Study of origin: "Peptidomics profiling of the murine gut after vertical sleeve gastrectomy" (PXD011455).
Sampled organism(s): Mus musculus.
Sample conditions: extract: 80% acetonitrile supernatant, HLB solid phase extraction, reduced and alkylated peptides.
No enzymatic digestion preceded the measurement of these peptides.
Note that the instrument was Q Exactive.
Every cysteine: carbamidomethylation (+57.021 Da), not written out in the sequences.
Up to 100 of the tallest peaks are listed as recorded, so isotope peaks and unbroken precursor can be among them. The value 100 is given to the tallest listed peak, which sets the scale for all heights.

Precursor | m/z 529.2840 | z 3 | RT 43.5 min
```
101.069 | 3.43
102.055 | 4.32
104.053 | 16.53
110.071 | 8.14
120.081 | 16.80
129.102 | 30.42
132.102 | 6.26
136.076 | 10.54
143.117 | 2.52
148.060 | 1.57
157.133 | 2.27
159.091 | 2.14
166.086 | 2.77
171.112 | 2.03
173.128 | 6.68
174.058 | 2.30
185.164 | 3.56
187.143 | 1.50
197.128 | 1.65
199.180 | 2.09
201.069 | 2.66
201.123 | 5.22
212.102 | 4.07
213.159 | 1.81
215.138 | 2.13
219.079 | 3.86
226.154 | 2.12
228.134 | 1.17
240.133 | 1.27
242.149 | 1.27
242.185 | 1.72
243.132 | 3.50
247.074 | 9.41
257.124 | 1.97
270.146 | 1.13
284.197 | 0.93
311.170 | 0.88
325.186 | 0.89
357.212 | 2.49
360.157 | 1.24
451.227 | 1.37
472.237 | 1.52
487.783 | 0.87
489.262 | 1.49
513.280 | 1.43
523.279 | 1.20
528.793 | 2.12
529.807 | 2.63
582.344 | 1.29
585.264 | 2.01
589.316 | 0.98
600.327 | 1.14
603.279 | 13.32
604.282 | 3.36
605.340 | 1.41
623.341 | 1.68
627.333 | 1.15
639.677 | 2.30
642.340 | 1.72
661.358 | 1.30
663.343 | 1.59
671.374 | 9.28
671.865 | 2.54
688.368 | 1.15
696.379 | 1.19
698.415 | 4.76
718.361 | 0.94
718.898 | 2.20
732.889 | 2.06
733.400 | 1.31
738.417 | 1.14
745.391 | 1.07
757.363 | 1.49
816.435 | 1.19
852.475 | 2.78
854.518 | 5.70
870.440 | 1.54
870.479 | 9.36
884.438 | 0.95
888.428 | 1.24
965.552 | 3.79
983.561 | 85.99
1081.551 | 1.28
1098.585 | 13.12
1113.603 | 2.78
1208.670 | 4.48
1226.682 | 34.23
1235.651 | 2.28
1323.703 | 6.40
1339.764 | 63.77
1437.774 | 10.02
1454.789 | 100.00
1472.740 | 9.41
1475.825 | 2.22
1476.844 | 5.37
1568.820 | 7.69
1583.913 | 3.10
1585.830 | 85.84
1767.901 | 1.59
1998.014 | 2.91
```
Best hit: MDLKDERPRALEL - high
Modifications: none
Calculated monoisotopic mass: 1584.8294 Da
Mass error: +0.5 ppm
Cleavages seen: 8 of 12
Source protein: Serum paraoxonase/arylesterase 2 (Pon2, Q62086)
Observed mass: 1584.830 Da
Stretches of unproven order: P8-E12
Matched peaks:
1454.789 → y12
983.561 → y8
1585.830 → precursor
1339.764 → y11
1226.682 → y10
104.053 → imm. M
603.279 → b5
1098.585 → y9
1437.774 → y12-NH3
247.074 → b2
132.102 → y1
854.518 → y7
698.415 → y6
1208.670 → y10-H2O
102.055 → imm. E
219.079 → a2
965.552 → y8-H2O
243.132 → y2-H2O
604.282 → b5 isotope
357.212 → int. DLK
718.898 → y12-H2O++
585.264 → b5-H2O
242.185 → int. LK
472.237 → int. DLKD
1081.551 → y9-NH3
360.157 → b3
888.428 → b7
523.279 → precursor-H2O+++